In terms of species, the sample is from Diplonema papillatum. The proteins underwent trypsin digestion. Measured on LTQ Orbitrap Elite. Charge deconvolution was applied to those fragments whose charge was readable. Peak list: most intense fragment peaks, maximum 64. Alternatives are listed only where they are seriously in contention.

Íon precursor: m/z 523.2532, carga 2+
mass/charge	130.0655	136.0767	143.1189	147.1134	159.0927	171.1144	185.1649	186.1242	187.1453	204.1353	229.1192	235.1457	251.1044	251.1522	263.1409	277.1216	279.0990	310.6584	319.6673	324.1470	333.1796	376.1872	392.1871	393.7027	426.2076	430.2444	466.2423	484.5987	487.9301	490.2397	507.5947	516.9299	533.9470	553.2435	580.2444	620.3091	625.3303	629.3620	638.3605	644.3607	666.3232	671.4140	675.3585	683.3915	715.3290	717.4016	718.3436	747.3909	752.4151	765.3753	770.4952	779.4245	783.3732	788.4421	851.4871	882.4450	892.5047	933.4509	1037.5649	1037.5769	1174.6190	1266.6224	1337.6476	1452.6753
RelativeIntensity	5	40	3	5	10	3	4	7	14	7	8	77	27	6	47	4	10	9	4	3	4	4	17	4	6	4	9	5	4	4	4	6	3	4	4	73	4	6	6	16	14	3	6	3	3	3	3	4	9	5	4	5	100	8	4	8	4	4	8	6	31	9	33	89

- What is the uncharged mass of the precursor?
  Evaluating 2 × (m/z − 1.00728) gives 1044.492 Da.

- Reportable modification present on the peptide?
  None.

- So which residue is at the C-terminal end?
  The residue is lysine (K).

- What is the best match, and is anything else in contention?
  YVYPFGDGK
Probability correct: 0.99
Other possibilities: none close

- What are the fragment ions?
  y7 783.3732, a2 235.1457, y6 620.3091, b2 263.1409, Imm-Y 136.0767, y7^2+ 392.1871, y6^2+ 310.6584, y8 882.4450, y2 204.1353, y2-H2O 186.1242, b3 426.2076, y1 147.1134, y7-H2O 765.3753, y4 376.1872